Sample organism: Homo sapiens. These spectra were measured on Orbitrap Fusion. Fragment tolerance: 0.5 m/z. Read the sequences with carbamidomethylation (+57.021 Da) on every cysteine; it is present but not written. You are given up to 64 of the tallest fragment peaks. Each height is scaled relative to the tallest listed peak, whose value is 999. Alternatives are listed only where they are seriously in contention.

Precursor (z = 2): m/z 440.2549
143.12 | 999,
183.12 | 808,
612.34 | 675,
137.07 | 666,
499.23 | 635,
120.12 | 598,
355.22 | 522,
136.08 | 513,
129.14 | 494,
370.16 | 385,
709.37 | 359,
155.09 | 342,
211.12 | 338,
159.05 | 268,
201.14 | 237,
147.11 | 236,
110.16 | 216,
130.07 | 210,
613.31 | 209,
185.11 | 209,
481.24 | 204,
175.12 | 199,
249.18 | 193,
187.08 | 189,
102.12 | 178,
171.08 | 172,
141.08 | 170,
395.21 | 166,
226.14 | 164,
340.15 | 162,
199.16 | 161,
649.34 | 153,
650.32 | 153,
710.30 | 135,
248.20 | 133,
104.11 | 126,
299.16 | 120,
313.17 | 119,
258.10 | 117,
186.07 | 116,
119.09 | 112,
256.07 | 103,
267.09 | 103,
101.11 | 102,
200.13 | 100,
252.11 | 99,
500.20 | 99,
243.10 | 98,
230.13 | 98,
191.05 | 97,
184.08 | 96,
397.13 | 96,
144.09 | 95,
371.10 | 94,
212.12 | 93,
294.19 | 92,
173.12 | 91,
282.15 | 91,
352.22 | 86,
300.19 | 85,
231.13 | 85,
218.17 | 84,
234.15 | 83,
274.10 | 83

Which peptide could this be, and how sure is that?
GLPLEGSAK[+8.0142] - very strong, 99%

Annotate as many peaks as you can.
y1 +K[+8.0142] (155.09) | y2 +A (226.14) | y3 +S (313.17) | y4 +G (370.16) | y5 +E (499.23) | y6 +L (612.34) | y7 +P (709.37) | y7++ (355.22) | b2 +GL (171.08) | y1-H2O (137.07) | y4-H2O (352.22) | y5-H2O (481.24) | a2 (143.12) | y4 iso1 (371.10) | y5 iso1 (500.20) | y6 iso1 (613.31) | y7 iso1 (710.30)

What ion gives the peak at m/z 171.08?
Assignment for m/z 171.08: b2, i.e. the first 2 residues (GL), charge 1+.